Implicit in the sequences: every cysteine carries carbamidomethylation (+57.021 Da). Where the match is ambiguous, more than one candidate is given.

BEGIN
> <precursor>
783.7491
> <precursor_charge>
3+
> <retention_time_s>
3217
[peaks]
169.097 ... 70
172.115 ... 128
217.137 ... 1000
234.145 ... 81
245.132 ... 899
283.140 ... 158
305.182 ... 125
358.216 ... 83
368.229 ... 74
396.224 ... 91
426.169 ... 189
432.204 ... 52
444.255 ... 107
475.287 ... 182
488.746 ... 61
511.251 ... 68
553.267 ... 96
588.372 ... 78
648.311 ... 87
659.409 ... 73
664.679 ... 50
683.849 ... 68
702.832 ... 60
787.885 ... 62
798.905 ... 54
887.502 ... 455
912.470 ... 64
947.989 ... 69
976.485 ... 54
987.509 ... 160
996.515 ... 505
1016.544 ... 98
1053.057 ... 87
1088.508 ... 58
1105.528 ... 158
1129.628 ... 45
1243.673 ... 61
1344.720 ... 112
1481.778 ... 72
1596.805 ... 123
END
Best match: MIIPANIN(+0.98)HTNLEPMAIGIASK
How sure: 0.95
Bonds covered: 16 of 21; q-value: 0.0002; Residues whose order the peaks leave open: M1-I2, N6-I7, P14-M15, G18-I19, S21-K22
Peak labels: 169.097 -> int. PA, 217.137 -> a2, 234.145 -> y2, 245.132 -> b2, 283.140 -> int. PAN, 305.182 -> y3, 358.216 -> b3, 396.224 -> int. IPAN, 444.255 -> y9++, 475.287 -> y5, 511.251 -> int. PANIN(+0.98), 588.372 -> y6, 648.311 -> int. PANIN(+0.98)H, 659.409 -> y7, 664.679 -> y19+++, 798.905 -> y15++, 887.502 -> y9, 912.470 -> y17++, 947.989 -> y18++, 987.509 -> b9-H2O, 996.515 -> y19++, 1016.544 -> y10, 1053.057 -> y20++, 1129.628 -> y11, 1243.673 -> y12, 1344.720 -> y13, 1481.778 -> y14, 1596.805 -> y15

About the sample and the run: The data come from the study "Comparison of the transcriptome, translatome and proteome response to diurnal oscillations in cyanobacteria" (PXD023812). Origin (species): Synechocystis sp. PCC 6803 substr. GT-I. Conditions of this sample: strain: PCC 6803 substrain GT-I; material: cells; medium: BG-11; setting: turbidostat photobioreactor, artificial day-night light regime, 7% CO2. The digest was prepared with trypsin. Instrument: Q Exactive HF; fragmentation: HCD.